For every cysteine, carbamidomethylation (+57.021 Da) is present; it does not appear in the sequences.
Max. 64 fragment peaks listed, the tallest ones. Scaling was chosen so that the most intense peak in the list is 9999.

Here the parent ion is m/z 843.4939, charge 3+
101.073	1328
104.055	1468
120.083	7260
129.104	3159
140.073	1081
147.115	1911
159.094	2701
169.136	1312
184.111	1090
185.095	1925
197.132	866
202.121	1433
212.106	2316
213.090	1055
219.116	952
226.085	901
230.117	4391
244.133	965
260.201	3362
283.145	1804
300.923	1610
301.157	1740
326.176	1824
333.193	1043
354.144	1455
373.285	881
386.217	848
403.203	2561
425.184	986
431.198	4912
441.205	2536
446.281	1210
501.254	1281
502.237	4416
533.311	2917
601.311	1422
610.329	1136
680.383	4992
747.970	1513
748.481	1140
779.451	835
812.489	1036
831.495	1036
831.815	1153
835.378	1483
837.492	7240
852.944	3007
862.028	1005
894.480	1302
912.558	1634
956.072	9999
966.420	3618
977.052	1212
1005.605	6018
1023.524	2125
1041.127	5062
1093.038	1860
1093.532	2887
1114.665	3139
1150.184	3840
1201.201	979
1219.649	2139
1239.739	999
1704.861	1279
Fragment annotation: a1 at 101.073, imm F at 120.083, y1-H2O at 129.104, y1 at 147.115, imm W at 159.094, PV-CO internal at 169.136, PV internal at 197.132, a2 at 202.121, b2-H2O at 212.106, b2-NH3 at 213.090, AF internal at 219.116, b2 at 230.117, y2 at 260.201, b3-H2O at 283.145, b3 at 301.157, y3 at 373.285, b4-NH3 at 431.198, b5-H2O at 501.254, b5-NH3 at 502.237, b6-NH3 at 601.311, y13(2+) at 747.970, y14(2+) at 812.489, parent-H2O(3+) at 837.492, y15(2+) at 862.028, y16(2+) at 912.558, y17(2+) at 956.072, b19-NH3(2+) at 977.052, y18(2+) at 1005.605, y19(2+) at 1041.127, y20(2+) at 1114.665, y21(2+) at 1150.184
Peptide: QTAFAVSTVEVRPVLTGVNWILK
ID confidence: 99%
Elemental formula: C117H190N30O32; Theoretical neutral mass: 2527.4162 Da; Precursor error: +17.2 ppm; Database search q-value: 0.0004; Neutral mass: 2527.460 Da

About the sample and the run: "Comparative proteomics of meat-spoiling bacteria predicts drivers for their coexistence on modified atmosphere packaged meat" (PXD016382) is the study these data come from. The sample: material: bacterial cells; medium: meat simulation medium; time: exponential growth phase. The proteins underwent trypsin digestion. Data were collected with HCD fragmentation on Q Exactive HF-X.